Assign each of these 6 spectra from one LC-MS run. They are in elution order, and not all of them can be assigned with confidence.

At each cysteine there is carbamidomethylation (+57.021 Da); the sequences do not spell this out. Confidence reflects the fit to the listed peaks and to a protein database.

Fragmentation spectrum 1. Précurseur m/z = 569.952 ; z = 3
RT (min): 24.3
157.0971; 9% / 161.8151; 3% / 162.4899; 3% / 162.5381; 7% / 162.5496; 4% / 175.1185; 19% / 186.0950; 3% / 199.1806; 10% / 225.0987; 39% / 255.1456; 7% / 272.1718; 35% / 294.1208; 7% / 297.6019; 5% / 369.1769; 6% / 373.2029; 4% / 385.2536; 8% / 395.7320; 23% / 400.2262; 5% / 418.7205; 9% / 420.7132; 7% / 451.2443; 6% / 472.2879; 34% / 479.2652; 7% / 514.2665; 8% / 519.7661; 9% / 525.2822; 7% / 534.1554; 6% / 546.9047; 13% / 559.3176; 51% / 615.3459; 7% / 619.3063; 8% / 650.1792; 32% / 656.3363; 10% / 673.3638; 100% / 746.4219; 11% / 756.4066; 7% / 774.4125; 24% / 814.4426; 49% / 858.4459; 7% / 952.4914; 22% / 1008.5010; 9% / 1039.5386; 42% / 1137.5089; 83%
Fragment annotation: 175.1185 = y(1), 255.1456 = y(2)-NH3, 272.1718 = y(2), 385.2536 = y(3), 472.2879 = y(4), 559.3176 = y(5), 656.3363 = y(6)-NH3, 673.3638 = y(6), 756.4066 = y(7)-H2O, 774.4125 = y(7)
Candidate: KLTHSSS[Phospho]LTNSSIPR
Assignment confidence: unlikely, 25%
Could also be: KLTHS[Phospho]SSLTNSSIPR - unlikely, 25%; KLTHSS[Phospho]SLTNSSIPR - unlikely, 25%; KLT[Phospho]HSSSLTNSSIPR - unlikely, 20%
Localization is not certain.

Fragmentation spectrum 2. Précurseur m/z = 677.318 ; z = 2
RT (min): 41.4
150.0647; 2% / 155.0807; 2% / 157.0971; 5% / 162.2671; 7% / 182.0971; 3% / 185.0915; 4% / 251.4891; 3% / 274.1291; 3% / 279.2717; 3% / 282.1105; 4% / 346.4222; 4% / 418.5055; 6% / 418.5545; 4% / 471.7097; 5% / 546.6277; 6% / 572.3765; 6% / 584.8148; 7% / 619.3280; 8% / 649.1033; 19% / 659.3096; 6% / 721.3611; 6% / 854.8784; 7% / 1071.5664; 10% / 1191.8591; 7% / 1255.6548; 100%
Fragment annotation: 157.0971 = a(2), 185.0915 = b(2), 282.1105 = b(3)-H2O, 572.3765 = y(5), 584.8148 = y(11)-H3PO4^2, 721.3611 = y(6)-H2O, 1071.5664 = y(10)-H3PO4
Candidate: SPDDSLS[Phospho]PSKLK
Assignment confidence: likely, 80%
Could also be: SPDDS[Phospho]LSPSKLK - unlikely, 5%
Localization is not certain.

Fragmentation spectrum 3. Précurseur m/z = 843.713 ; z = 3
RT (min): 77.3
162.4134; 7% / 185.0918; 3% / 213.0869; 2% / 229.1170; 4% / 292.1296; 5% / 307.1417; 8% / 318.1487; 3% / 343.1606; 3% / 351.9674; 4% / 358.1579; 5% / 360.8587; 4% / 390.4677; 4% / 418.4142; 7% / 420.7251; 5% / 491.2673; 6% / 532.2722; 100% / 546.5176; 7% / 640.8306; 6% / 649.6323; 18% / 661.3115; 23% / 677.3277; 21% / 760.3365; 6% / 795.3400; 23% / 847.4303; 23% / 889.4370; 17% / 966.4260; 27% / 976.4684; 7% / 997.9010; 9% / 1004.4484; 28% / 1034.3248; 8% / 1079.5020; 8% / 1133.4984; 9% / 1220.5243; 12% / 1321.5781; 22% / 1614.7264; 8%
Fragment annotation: 185.0918 = internal PS, 229.1170 = internal LD, 358.1579 = internal DLE, 491.2673 = b(10)-H3PO4^2, 532.2722 = y(5), 661.3115 = y(6), 889.4370 = y(8), 966.4260 = b(9), 1004.4484 = y(9), 1079.5020 = b(10), 1133.4984 = y(10), 1220.5243 = y(11), 1321.5781 = y(12)
Candidate: LKGSS[Phospho]QGLDLETSEDDLEPSNSK
Assignment confidence: possible, 45%
Could also be: LKGS[Phospho]SQGLDLETSEDDLEPSNSK - possible, 40%
Localization is not certain.

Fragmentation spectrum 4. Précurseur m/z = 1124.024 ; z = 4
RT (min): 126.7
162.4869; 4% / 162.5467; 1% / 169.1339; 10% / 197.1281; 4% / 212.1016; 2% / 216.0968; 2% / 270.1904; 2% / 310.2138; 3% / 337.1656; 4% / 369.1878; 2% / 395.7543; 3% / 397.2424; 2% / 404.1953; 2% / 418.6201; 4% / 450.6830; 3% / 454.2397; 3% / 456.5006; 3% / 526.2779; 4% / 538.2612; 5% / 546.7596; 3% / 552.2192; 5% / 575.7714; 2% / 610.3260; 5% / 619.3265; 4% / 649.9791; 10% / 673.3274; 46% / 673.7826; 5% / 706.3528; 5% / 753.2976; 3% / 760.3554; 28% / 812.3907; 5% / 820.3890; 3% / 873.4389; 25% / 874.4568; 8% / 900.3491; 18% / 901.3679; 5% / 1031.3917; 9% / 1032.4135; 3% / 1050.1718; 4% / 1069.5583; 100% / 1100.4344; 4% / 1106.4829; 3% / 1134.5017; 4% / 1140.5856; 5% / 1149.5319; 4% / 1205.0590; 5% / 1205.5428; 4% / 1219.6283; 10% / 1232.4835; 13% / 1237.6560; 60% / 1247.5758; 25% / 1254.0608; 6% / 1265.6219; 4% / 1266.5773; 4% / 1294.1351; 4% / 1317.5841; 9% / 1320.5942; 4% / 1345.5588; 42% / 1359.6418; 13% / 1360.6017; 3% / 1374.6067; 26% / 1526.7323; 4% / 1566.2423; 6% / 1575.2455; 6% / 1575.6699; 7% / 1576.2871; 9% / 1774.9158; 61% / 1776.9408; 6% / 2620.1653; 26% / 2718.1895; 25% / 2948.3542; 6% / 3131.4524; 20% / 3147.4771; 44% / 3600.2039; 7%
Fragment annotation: 169.1339 = internal PV-CO, 197.1281 = internal PV, 212.1016 = internal PN, 216.0968 = internal QS, 270.1904 = b(2), 310.2138 = internal PVL, 337.1656 = y(6)^2, 369.1878 = internal RPD, 397.2424 = internal PVLS, 450.6830 = b(7)^2, 454.2397 = b(4)-H3PO4, 526.2779 = y(10)-H2O^2, 538.2612 = internal PPQQS, 552.2192 = b(4), 610.3260 = y(12)-H2O^2, 619.3265 = y(12)^2, 673.3274 = y(6), 753.2976 = b(6), 760.3554 = y(7), 873.4389 = y(8), 900.3491 = b(7), 1031.3917 = b(8), 1050.1718 = y(29)^3, 1069.5583 = y(10), 1100.4344 = b(9)-H2O, 1134.5017 = b(10)-H3PO4, 1140.5856 = y(11), 1205.0590 = b(21)-H3PO4^2, 1219.6283 = y(12)-H2O, 1232.4835 = b(10), 1237.6560 = y(12), 1247.5758 = y(34)^3, 1254.0608 = b(21)^2, 1345.5588 = b(11), 1359.6418 = b(24)-H3PO4^2, 1566.2423 = y(29)-NH3^2, 1774.9158 = y(17), 2718.1895 = b(24)-H3PO4, 3131.4524 = y(29)-NH3
Candidate: RLS[Phospho]DSNFMSNLPNGYMSDLQRPDPPQQSPAPVLSPGSQER
Assignment confidence: probable, 85%
Could also be: RLSDS[Phospho]NFMSNLPNGYMSDLQRPDPPQQSPAPVLSPGSQER - unlikely, 5%
Localization is not certain.
PTMs: phosphorylation on S3
Backbone bonds with an ion: 15 of 39
Order not fixed by the main ion series: R1-L2, S3-D4, S5-N6, S9-N10, P12-R21, P22-D23, P24-S28, P31-V32, P35-R40

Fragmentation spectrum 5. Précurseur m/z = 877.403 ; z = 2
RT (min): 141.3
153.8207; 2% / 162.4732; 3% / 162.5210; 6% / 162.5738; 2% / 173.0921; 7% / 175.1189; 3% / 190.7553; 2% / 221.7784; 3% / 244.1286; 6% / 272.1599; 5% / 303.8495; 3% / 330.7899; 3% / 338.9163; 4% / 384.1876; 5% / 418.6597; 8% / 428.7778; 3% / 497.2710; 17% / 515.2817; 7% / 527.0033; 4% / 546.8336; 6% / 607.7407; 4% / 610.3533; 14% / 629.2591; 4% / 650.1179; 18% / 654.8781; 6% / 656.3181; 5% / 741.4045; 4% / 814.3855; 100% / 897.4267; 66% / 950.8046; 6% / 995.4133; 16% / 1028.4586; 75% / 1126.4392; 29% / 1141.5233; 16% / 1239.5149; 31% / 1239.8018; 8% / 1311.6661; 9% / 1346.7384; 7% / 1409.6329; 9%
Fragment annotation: 173.0921 = b(2), 175.1189 = y(1), 244.1286 = b(3), 272.1599 = internal TGL, 384.1876 = b(5)-H2O, 497.2710 = b(6)-H2O, 515.2817 = b(6), 610.3533 = b(7)-H2O, 814.3855 = y(6), 897.4267 = y(7)-H3PO4, 1028.4586 = y(8)-H3PO4, 1126.4392 = y(8), 1239.5149 = y(9), 1409.6329 = y(11)
Candidate: TAATGLLMT[Phospho]PY[Phospho]VVTR
Assignment confidence: likely, 80%
Could also be: TAATGLLMT[Phospho]PYVVT[Phospho]R - unlikely, 20%
Localization is not certain.

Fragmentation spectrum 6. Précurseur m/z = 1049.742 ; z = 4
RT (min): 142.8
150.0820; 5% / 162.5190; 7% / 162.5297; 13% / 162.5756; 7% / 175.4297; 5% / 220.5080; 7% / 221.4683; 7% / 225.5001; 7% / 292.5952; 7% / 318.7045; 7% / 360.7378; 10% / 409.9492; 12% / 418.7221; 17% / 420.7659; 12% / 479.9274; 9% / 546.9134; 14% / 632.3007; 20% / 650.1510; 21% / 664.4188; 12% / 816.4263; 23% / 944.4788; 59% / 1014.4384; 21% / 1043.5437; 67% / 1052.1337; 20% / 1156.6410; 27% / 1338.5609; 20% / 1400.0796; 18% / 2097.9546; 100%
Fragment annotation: 632.3007 = y(6), 816.4263 = y(8), 944.4788 = y(9), 1043.5437 = y(10), 1156.6410 = y(11), 1338.5609 = b(14)-H3PO4, 1400.0796 = b(26)^2
Candidate: AVSEQHSEATGGDS[Phospho]PKDESKPPYSYAQLIVQAISSAPDR
Assignment confidence: unlikely, 25%
Could also be: AVS[Phospho]EQHSEATGGDSPKDESKPPYSYAQLIVQAISSAPDR - unlikely, 10%; AVSEQHS[Phospho]EATGGDSPKDESKPPYSYAQLIVQAISSAPDR - unlikely, 10%
Localization is not certain.

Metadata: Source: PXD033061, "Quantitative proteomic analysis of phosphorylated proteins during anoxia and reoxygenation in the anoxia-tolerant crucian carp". The analysed material came from Carassius carassius. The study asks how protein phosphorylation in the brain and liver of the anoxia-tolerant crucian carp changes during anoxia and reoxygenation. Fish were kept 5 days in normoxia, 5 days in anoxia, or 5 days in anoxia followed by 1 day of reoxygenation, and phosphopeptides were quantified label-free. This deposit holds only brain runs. Proteins were proteolysed with trypsin. For these measurements the instrument was Q Exactive.